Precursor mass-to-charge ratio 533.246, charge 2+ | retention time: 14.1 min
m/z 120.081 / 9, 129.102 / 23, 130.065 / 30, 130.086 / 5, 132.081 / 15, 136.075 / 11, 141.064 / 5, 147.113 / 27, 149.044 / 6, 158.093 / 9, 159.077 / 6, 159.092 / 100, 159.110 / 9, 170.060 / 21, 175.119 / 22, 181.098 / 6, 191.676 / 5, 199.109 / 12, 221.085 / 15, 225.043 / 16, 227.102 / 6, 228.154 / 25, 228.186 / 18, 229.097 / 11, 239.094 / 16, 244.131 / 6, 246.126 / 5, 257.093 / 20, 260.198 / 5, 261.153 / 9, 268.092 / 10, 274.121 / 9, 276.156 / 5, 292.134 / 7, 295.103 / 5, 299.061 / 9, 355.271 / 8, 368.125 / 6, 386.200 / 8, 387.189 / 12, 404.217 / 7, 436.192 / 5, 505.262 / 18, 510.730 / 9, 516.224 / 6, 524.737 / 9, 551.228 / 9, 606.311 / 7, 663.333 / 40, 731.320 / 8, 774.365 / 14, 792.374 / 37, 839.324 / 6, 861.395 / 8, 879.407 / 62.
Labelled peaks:
y(1): 147.113
y(2): 276.156
y(3): 404.217
y(4): 505.262
y(5): 606.311
y(6): 663.333
y(7): 792.374
y(8): 879.407
b(2): 274.121
y(1)-18: 129.102
y(1)-17: 130.086
y(3)-18: 386.200
y(3)-17: 387.189
y(4)-18^2: 244.131
y(7)-18: 774.365
y(8)-18: 861.395
a(2): 246.126
precursor-17^2: 524.737
int. GT-18: 141.064
int. GT: 159.077
imm. W: 159.092
Rank 1: WSEGTTQEK (99%)
Elemental formula: C45H68N12O18
Intensity explained: 52%
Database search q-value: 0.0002
From protein: Calcium-binding tyrosine phosphorylation-regulated protein (CABYR, A0A3Q2H8I8)
Protein positions: 71-79
Measured neutral mass: 1064.477 Da
Order not fixed by the main ion series: none

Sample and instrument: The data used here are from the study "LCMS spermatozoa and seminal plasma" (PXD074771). The sample was taken from Equus caballus. The sample: material: spermatozoa (semen pellet). Digestion of the proteins employed trypsin. The measurements used Q Exactive HF as the mass spectrometer and HCD for fragmentation.